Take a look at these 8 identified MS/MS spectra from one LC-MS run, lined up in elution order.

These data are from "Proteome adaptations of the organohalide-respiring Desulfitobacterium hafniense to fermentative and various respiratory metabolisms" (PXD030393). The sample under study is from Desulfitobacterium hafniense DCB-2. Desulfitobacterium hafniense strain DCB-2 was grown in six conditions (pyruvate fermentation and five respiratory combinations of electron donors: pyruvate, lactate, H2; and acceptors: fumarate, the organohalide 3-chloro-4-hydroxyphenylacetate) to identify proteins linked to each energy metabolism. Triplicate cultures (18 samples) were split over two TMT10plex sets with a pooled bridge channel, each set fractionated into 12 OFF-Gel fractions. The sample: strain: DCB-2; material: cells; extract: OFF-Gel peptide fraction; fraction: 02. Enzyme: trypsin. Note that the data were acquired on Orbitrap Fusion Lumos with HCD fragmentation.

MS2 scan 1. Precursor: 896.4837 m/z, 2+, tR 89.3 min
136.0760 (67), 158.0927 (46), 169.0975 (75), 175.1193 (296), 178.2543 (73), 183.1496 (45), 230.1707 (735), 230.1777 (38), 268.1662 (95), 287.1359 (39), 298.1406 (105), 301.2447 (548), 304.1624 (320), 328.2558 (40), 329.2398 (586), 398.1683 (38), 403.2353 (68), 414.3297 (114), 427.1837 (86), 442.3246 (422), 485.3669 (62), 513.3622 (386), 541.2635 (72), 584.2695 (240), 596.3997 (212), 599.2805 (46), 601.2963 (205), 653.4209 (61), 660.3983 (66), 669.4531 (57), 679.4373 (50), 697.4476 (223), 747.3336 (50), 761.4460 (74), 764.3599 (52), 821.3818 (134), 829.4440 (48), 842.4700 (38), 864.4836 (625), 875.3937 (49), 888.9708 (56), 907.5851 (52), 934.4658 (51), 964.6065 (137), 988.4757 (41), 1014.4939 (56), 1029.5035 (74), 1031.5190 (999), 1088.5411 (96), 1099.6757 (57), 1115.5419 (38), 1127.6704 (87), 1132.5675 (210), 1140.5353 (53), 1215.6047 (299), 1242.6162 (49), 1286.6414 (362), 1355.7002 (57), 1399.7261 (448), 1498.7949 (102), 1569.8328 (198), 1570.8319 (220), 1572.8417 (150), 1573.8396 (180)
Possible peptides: {"[+229.1629]-VLAM[+15.9949]TPLGYPAEER": "confident"}
Identified fragments: 136.0760 immonium Y | 158.0927 y1-NH3 | 169.0975 PA internal | 175.1193 y1 | 230.1707 tag ion | 268.1662 PLG internal | 287.1359 y2-NH3 | 298.1406 PAE internal | 301.2447 a1 | 304.1624 y2 | 329.2398 b1 | 414.3297 a2 | 427.1837 PAEE internal | 442.3246 b2 | 485.3669 a3 | 513.3622 b3 | 584.2695 y5-NH3 | 596.3997 b4-CH4SO | 601.2963 y5 | 660.3983 b4 | 697.4476 b5-CH4SO | 747.3336 y6-NH3 | 761.4460 b5 | 764.3599 y6 | 821.3818 y7 | 864.4836 precursor-CH4SO^2 | 907.5851 b7-CH4SO | 934.4658 y8 | 964.6065 b8-CH4SO | 1014.4939 y9-NH3 | 1031.5190 y9 | 1115.5419 y10-NH3 | 1127.6704 b9-CH4SO | 1132.5675 y10 | 1215.6047 y11-CH4SO | 1286.6414 y12-CH4SO | 1399.7261 y13-CH4SO

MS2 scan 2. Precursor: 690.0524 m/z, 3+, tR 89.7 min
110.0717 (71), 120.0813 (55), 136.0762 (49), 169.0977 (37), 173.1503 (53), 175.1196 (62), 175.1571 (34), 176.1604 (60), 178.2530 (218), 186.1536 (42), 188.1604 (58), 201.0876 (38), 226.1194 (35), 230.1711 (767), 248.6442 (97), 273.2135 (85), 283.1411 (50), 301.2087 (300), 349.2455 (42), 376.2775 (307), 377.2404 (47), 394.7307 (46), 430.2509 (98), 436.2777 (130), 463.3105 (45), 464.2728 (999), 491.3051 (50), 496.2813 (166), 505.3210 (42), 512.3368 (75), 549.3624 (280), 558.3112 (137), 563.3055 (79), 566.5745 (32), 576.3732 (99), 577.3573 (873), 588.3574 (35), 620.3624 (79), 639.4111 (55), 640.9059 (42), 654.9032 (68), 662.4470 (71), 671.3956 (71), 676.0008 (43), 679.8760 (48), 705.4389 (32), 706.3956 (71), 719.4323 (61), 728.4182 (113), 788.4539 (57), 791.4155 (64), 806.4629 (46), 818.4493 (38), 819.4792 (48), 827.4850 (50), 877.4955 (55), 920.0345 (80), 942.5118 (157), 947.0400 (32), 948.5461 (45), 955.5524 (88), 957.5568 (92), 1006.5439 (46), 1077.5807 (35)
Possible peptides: {"[+229.1629]-YLNVSAEAATINTDK[+229.1629]": "probable"}
Identified fragments: 136.0762 immonium Y | 230.1711 tag ion | 376.2775 y1 | 491.3051 y2 | 496.2813 y7^2 | 620.3624 b3 | 706.3956 y4 | 719.4323 b4 | 788.4539 b5-H2O | 806.4629 b5 | 819.4792 y5 | 877.4955 b6 | 1006.5439 b7 | 1077.5807 b8

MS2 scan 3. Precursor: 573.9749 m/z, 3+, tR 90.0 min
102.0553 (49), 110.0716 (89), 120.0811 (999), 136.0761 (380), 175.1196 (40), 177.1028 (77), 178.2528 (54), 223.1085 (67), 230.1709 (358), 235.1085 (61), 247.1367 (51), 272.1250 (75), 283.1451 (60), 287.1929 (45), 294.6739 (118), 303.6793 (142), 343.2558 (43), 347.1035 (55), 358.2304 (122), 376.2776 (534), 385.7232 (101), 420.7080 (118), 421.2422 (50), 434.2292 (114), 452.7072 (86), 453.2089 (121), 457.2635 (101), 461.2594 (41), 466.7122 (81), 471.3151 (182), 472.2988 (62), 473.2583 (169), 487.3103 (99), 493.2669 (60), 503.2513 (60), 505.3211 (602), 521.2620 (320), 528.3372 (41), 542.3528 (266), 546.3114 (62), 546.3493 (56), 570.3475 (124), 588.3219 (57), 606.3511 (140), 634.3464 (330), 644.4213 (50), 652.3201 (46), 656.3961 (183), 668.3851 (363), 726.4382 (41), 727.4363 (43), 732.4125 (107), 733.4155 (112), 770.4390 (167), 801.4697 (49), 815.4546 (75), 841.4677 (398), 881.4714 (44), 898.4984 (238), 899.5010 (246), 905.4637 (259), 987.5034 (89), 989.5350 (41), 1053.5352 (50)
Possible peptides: {"[+229.1629]-GM[+15.9949]SIVGDFYEK[+229.1629]": "confident"}
Identified fragments: 102.0553 immonium E | 120.0811 immonium F | 136.0761 immonium Y | 230.1709 tag ion | 272.1250 VGD internal | 287.1929 b1 | 376.2776 y1 | 434.2292 b2 | 457.2635 b3-CH4SO | 487.3103 y2-H2O | 493.2669 a3 | 503.2513 b3-H2O | 505.3211 y2 | 521.2620 b3 | 570.3475 b4-CH4SO | 606.3511 a4 | 634.3464 b4 | 668.3851 y3 | 726.4382 b6-CH4SO | 733.4155 b5 | 815.4546 y4 | 841.4677 b7-CH4SO | 905.4637 b7 | 987.5034 y6

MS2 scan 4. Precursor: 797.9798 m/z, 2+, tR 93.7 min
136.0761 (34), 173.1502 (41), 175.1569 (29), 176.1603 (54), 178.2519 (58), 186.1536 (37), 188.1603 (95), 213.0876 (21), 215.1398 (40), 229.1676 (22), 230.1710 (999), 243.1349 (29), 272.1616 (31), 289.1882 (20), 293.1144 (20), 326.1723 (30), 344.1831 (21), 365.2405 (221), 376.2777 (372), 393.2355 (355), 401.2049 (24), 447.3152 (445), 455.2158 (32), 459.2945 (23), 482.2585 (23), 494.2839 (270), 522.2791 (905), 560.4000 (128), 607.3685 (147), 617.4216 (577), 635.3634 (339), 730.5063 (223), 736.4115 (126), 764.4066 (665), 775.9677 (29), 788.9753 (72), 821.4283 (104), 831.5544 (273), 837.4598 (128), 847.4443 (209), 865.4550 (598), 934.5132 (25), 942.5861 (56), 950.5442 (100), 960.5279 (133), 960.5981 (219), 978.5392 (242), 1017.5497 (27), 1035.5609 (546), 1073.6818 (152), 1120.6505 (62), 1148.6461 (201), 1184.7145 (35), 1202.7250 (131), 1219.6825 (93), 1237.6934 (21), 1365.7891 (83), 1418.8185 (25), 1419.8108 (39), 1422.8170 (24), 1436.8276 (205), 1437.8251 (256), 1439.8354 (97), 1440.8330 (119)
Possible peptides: {"[+229.1629]-YEIETIGIAK[+229.1629]": "confident"}
Identified fragments: 136.0761 immonium Y | 215.1398 TI internal | 230.1710 tag ion | 243.1349 EI internal | 272.1616 TIG internal | 326.1723 IET-H2O internal | 344.1831 IET internal | 365.2405 a1 | 376.2777 y1 | 393.2355 b1 | 401.2049 ETIG internal | 447.3152 y2 | 494.2839 a2 | 522.2791 b2 | 560.4000 y3 | 607.3685 a3 | 617.4216 y4 | 635.3634 b3 | 730.5063 y5 | 736.4115 a4 | 764.4066 b4 | 788.9753 precursor-H2O^2 | 831.5544 y6 | 837.4598 a5 | 847.4443 b5-H2O | 865.4550 b5 | 942.5861 y7-H2O | 950.5442 a6 | 960.5279 b6-H2O | 960.5981 y7 | 978.5392 b6 | 1017.5497 b7-H2O | 1035.5609 b7 | 1073.6818 y8 | 1120.6505 a8 | 1148.6461 b8 | 1184.7145 y9-H2O | 1202.7250 y9 | 1219.6825 b9

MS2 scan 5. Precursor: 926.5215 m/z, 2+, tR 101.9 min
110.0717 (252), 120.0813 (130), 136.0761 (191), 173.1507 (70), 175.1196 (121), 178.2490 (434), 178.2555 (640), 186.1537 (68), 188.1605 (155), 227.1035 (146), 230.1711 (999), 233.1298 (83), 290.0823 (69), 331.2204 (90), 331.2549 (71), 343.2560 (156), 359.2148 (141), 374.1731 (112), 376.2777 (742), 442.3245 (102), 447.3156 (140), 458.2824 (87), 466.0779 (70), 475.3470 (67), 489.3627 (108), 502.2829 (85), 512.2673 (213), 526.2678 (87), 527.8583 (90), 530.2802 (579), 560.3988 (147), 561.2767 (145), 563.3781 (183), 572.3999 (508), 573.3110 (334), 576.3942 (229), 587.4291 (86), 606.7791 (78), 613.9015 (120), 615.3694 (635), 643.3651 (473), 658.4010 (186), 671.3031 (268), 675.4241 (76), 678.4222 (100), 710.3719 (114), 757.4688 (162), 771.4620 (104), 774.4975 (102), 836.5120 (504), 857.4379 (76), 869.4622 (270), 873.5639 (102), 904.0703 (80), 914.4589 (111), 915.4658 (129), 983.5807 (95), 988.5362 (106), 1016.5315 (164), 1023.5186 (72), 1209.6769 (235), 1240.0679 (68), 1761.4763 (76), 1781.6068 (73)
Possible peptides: {"[+229.1629]-EGGGIPEFPYSLK[+229.1629]": "confident"}
Identified fragments: 120.0813 immonium F | 136.0761 immonium Y | 230.1711 tag ion | 331.2204 a1 | 359.2148 b1 | 374.1731 PEF internal | 376.2777 y1 | 489.3627 y2 | 502.2829 a4 | 512.2673 b4-H2O | 530.2802 b4 | 576.3942 y3 | 615.3694 a5 | 643.3651 b5 | 836.5120 y5 | 869.4622 b7 | 983.5807 y6 | 988.5362 a8 | 1016.5315 b8 | 1209.6769 y8

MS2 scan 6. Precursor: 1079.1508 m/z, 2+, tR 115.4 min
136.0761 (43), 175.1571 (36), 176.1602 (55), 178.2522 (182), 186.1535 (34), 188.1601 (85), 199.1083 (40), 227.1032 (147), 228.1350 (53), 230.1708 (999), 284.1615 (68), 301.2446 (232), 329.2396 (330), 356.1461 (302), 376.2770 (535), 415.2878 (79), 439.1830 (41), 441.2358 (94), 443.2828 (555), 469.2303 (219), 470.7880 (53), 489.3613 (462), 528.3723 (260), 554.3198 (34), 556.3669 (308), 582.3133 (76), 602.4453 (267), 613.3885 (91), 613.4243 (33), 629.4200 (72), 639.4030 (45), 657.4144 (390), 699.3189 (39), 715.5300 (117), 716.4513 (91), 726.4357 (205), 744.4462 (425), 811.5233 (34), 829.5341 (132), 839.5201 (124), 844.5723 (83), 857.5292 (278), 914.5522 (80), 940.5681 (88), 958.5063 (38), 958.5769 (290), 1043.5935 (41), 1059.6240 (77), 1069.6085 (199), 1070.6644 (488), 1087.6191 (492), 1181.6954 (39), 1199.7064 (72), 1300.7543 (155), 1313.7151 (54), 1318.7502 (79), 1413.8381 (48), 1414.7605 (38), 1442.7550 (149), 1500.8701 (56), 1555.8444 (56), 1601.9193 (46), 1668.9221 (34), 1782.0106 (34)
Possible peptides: {"[+229.1629]-VNLTSITEPEEIILK[+229.1629]": "confident"}
Identified fragments: 199.1083 EP-CO internal | 227.1032 EP internal | 228.1350 NL internal | 230.1708 tag ion | 301.2446 a1 | 329.2396 b1 | 356.1461 EPE internal | 376.2770 y1 | 415.2878 a2 | 441.2358 ITEP internal | 443.2828 b2 | 469.2303 PEEI internal | 489.3613 y2 | 528.3723 a3 | 556.3669 b3 | 582.3133 PEEII internal | 602.4453 y3 | 629.4200 a4 | 639.4030 b4-H2O | 657.4144 b4 | 715.5300 y4 | 716.4513 a5 | 726.4357 b5-H2O | 744.4462 b5 | 829.5341 a6 | 839.5201 b6-H2O | 844.5723 y5 | 857.5292 b6 | 940.5681 b7-H2O | 958.5769 b7 | 1059.6240 a8 | 1069.6085 b8-H2O | 1070.6644 y7 | 1087.6191 b8 | 1181.6954 y8-H2O | 1199.7064 y8 | 1300.7543 y9 | 1313.7151 b10 | 1413.8381 y10 | 1414.7605 a11 | 1442.7550 b11 | 1500.8701 y11 | 1555.8444 b12 | 1601.9193 y12 | 1668.9221 b13 | 1782.0106 b14

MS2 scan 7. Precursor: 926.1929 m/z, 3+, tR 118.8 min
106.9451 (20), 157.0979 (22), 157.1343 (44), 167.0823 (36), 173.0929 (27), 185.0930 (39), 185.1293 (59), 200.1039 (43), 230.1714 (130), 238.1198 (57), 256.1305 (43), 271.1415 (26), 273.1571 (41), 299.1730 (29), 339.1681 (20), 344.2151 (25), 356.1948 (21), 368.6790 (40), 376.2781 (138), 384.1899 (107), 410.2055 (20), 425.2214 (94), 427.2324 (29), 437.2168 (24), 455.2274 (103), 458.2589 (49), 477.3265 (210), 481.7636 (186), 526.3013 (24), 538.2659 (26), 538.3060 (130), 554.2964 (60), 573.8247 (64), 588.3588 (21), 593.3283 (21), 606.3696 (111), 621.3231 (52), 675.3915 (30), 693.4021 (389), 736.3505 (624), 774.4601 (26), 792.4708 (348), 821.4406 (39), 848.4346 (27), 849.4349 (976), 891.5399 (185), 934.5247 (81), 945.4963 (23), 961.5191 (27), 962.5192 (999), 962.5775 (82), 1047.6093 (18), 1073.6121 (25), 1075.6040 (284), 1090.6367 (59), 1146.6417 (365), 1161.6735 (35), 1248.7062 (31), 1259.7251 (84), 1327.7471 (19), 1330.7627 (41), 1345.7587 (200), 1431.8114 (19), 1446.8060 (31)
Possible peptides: {"[+229.1629]-NNYDLIIAIATPSAQAVVSETK[+229.1629]": "confident"}
Identified fragments: 157.0979 PS-CO internal | 157.1343 IA-CO internal | 167.0823 PS-H2O internal | 173.0929 AT internal | 185.0930 PS internal | 185.1293 IA internal | 200.1039 AQ internal | 230.1714 tag ion | 238.1198 PSA-H2O internal | 256.1305 PSA internal | 271.1415 AQA internal | 299.1730 QAV internal | 344.2151 b1 | 376.2781 y1 | 384.1899 PSAQ internal | 455.2274 PSAQA internal | 458.2589 b2 | 477.3265 y2 | 554.2964 PSAQAV internal | 588.3588 y3-H2O | 593.3283 a3 | 606.3696 y3 | 621.3231 b3 | 675.3915 y4-H2O | 693.4021 y4 | 736.3505 b4 | 774.4601 y5-H2O | 792.4708 y5 | 821.4406 a5 | 849.4349 b5 | 891.5399 y6 | 934.5247 a6 | 945.4963 b6-NH3 | 962.5192 b6 | 962.5775 y7 | 1047.6093 a7 | 1073.6121 y8-NH3 | 1075.6040 b7 | 1090.6367 y8 | 1146.6417 b8 | 1161.6735 y9 | 1248.7062 y10 | 1259.7251 b9 | 1327.7471 y11-H2O | 1330.7627 b10 | 1345.7587 y11 | 1431.8114 b11 | 1446.8060 y12

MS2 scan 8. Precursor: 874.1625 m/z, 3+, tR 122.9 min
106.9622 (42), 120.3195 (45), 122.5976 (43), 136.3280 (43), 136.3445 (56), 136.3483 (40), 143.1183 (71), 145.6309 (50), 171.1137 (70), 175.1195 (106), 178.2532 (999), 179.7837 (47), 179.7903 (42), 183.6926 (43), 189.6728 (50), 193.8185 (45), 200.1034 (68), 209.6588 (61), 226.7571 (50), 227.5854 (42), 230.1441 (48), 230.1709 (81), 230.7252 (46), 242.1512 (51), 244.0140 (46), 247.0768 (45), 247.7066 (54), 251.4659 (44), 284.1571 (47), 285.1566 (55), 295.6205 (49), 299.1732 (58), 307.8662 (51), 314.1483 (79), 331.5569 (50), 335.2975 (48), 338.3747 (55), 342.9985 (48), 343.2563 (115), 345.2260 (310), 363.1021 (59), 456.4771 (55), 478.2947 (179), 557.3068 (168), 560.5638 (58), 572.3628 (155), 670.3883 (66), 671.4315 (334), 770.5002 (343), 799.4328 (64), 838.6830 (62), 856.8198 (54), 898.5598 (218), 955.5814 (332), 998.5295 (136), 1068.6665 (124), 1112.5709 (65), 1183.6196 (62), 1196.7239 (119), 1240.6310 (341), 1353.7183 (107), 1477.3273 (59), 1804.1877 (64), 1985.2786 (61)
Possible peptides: {"[+229.1629]-IQTVVQGLQALGANAQELPDGLR": "confident"}
Identified fragments: 143.1183 GL-CO internal | 171.1137 GL internal | 175.1195 y1 | 200.1034 QA internal | 230.1709 tag ion | 242.1512 LQ internal | 285.1566 VQG internal | 299.1732 QGL internal | 314.1483 NAQ internal | 343.2563 b1 | 345.2260 y3 | 557.3068 y5 | 572.3628 b3 | 670.3883 y6 | 671.4315 b4 | 770.5002 b5 | 799.4328 y7 | 898.5598 b6 | 955.5814 b7 | 998.5295 y9 | 1068.6665 b8 | 1112.5709 y10 | 1183.6196 y11 | 1196.7239 b9 | 1240.6310 y12 | 1353.7183 y13